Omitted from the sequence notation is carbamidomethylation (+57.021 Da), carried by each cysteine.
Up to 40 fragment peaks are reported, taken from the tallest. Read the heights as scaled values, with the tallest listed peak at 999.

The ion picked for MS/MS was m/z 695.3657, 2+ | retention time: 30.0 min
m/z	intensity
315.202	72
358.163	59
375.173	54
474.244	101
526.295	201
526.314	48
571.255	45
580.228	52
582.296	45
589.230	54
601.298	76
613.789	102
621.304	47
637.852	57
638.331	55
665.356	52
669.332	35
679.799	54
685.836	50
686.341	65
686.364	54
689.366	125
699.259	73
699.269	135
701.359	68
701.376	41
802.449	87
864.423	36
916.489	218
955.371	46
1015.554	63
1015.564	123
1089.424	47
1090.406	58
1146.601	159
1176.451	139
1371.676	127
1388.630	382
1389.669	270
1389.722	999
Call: DKMVNIYPNPAK (near certain)
Mods: none
Calculated mass: 1388.7122 Da
Precursor error: +3.3 ppm
Intensity explained: 53%
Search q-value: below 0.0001
Source protein: T9SS C-terminal target domain-containing protein (D1632_11810, A0A3M7L6U2)
Position in protein: 645-656
Species: Chryseobacterium nematophagum
Interpreted peaks:
y3 315.202
b3 375.173
b4 474.244
y5 526.295
b5-NH3 571.255
b11-NH3²⁺ 613.789
y11²⁺ 637.852
parent-H2O²⁺ 686.364
y6 689.366
b6 701.359
y7 802.449
b7 864.423
y8 916.489
y9 1015.554
y10 1146.601
parent 1389.722

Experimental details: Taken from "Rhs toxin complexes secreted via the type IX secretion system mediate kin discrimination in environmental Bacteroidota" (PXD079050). Sampled organism(s): Chryseobacterium nematophagum. Peptides were produced with trypsin as the protease. Source instrument: timsTOF HT.